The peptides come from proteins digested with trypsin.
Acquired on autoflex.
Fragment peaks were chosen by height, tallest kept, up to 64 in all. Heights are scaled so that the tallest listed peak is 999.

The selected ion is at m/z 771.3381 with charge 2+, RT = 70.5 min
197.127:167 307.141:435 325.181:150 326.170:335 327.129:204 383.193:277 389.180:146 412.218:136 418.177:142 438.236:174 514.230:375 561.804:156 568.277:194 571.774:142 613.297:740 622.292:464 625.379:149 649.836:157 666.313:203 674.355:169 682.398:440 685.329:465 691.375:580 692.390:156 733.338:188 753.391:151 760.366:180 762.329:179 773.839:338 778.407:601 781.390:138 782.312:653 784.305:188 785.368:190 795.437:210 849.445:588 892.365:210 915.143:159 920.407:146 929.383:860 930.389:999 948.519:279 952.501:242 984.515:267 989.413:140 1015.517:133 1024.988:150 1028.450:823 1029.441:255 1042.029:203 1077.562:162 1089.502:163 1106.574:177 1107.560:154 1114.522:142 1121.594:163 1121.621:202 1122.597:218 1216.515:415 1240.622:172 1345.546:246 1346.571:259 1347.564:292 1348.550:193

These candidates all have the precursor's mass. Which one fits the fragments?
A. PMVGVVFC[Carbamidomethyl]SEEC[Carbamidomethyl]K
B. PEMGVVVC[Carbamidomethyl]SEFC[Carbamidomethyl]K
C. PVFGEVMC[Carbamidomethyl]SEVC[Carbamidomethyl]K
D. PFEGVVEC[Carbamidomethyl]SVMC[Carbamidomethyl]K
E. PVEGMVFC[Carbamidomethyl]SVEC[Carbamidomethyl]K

E

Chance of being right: 99%
Matched peaks:
- y2+, 307.141
- y5+, 622.292
- y6+, 782.312
- y7+, 929.383
- y8+, 1028.450
- y10+, 1216.515
- y11+, 1345.546
- b2+, 197.127
- b3+, 326.170
- b4+, 383.193
- b5+, 514.230
- b6+, 613.297
- b7+, 760.366
- b8+, 920.407
- y3-H2O+, 418.177
- b9-H2O+, 989.413
- precursor-H2O++, 762.329
- y7+ M+1, 930.389